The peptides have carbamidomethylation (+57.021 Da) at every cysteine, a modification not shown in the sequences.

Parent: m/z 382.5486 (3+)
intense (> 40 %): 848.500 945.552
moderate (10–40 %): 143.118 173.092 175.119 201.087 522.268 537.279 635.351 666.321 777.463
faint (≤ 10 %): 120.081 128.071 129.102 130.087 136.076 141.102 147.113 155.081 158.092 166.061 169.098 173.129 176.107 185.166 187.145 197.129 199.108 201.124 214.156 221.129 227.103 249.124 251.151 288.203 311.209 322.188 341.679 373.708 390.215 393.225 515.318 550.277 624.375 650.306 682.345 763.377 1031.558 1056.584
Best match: AEPAK[+14.0157]IEAFR
Confidence: 90%
Mods: methylation on K5
Chemical formula: C52H84N14O15
Precursor error: -0.1 ppm
Bonds covered: 8 of 9
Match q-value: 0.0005
Source protein: Phosphoglycerate kinase 1 (PGK1, P00558)
Measured neutral mass: 1144.624 Da
Order taken from the database: A1-E2
Matched peaks: 945.55 (y8) | 848.50 (y7) | 173.09 (a2) | 777.46 (y6) | 635.35 (y5) | 175.12 (y1) | 522.27 (y4) | 201.09 (b2) | 120.08 (imm. F) | 393.23 (y3) | 141.10 (int(PA-CO)) | 199.11 (int(EP-CO)) | 1056.58 (y9-H2O) | 214.16 (int(AK[+14.0157])) | 227.10 (int(EP)) | 158.09 (y1-NH3) | 169.10 (int(PA)) | 322.19 (y2) | 311.21 (int(PAK[+14.0157])) | 624.38 (b6)

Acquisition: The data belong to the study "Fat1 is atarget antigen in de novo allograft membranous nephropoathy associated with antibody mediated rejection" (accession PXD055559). Source species: Homo sapiens. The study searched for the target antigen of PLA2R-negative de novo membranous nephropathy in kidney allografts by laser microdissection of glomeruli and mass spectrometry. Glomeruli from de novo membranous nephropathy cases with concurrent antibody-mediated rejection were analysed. Recorded for this sample: material: kidney allograft glomeruli (laser-microdissected, FFPE). Enzyme: trypsin. Which instrument? Q Exactive.